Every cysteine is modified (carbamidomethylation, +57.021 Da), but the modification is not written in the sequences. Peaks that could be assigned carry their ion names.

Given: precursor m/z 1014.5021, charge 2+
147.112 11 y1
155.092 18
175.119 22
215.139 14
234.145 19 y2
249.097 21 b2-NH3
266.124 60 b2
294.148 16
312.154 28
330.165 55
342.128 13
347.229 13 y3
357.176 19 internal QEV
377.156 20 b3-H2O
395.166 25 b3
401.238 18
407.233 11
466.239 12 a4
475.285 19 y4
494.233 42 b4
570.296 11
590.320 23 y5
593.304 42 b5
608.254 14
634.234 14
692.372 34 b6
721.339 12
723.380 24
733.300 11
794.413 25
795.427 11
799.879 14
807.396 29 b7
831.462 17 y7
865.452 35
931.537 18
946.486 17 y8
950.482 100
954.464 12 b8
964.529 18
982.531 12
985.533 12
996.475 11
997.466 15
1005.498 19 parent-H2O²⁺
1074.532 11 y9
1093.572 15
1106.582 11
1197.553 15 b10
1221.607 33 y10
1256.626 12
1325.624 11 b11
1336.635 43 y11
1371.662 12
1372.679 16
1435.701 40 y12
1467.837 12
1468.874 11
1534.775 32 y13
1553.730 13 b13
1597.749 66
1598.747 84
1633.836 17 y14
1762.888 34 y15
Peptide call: HQEVVVDFQDQIDQLSK
ID confidence: almost certain, 99%
Elemental formula: C88H138N24O31; Monoisotopic mass: 2026.9960 Da; Mass error: -3.1 ppm; Explained intensity: 47%; Bond coverage: 15 of 16; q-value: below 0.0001; Taxon: Nasonia vitripennis; Precursor neutral mass: 2026.990 Da; Order taken from the database: H1-Q2
Likely co-fragmented peptide: ITDVPEDYEVAAGATATFR, charge 2, m/z 1013.49; its peaks: 175.119 -> y1, 215.139 -> b2, 330.165 -> b3, 723.380 -> y7, 794.413 -> y8, 865.452 -> y9, 1256.626 -> y12, 1597.749 -> y15

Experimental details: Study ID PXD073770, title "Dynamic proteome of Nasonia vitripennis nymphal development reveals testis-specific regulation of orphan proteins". Sampled organism(s): Nasonia vitripennis. Proteins were proteolysed with trypsin. The instrument used was Q Exactive HF.